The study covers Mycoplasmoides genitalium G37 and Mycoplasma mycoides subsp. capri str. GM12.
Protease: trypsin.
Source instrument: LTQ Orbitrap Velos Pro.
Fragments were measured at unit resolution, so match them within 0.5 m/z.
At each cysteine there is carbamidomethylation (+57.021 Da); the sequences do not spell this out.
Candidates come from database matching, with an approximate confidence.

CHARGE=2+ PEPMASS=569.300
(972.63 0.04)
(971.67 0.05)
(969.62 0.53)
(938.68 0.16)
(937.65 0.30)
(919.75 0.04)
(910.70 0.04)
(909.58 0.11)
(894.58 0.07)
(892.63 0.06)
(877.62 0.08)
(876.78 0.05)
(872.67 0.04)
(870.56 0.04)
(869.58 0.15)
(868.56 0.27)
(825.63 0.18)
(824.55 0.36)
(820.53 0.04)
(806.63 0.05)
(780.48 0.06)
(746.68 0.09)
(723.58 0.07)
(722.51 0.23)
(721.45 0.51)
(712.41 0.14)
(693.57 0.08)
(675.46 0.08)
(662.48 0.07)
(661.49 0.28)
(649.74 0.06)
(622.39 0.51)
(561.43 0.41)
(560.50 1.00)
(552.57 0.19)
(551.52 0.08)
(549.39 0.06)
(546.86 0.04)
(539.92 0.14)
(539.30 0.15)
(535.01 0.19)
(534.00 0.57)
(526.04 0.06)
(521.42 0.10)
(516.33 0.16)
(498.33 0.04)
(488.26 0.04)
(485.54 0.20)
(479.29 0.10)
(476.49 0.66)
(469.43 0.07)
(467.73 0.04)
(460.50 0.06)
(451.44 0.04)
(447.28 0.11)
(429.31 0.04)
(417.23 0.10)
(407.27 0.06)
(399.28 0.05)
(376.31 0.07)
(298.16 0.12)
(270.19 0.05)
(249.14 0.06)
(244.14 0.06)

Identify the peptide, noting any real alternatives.
* APTFVTNYPK [99%]

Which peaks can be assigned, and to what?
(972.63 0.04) ?
(971.67 0.05) ?
(969.62 0.53) y8
(938.68 0.16) ?
(937.65 0.30) ?
(919.75 0.04) ?
(910.70 0.04) ?
(909.58 0.11) ?
(894.58 0.07) b8
(892.63 0.06) ?
(877.62 0.08) ?
(876.78 0.05) ?
(872.67 0.04) ?
(870.56 0.04) ?
(869.58 0.15) y7 iso1
(868.56 0.27) y7
(825.63 0.18) ?
(824.55 0.36) ?
(820.53 0.04) ?
(806.63 0.05) ?
(780.48 0.06) ?
(746.68 0.09) ?
(723.58 0.07) ?
(722.51 0.23) y6 iso1
(721.45 0.51) y6
(712.41 0.14) ?
(693.57 0.08) ?
(675.46 0.08) ?
(662.48 0.07) ?
(661.49 0.28) ?
(649.74 0.06) ?
(622.39 0.51) y5
(561.43 0.41) ?
(560.50 1.00) parent-H2O²⁺
(552.57 0.19) ?
(551.52 0.08) ?
(549.39 0.06) ?
(546.86 0.04) ?
(539.92 0.14) ?
(539.30 0.15) ?
(535.01 0.19) ?
(534.00 0.57) y9²⁺
(526.04 0.06) ?
(521.42 0.10) y4
(516.33 0.16) b5
(498.33 0.04) b5-H2O
(488.26 0.04) ?
(485.54 0.20) y8²⁺
(479.29 0.10) ?
(476.49 0.66) y8-H2O²⁺
(469.43 0.07) ?
(467.73 0.04) ?
(460.50 0.06) ?
(451.44 0.04) ?
(447.28 0.11) ?
(429.31 0.04) ?
(417.23 0.10) b4
(407.27 0.06) y3
(399.28 0.05) b4-H2O
(376.31 0.07) ?
(298.16 0.12) ?
(270.19 0.05) b3
(249.14 0.06) ?
(244.14 0.06) y2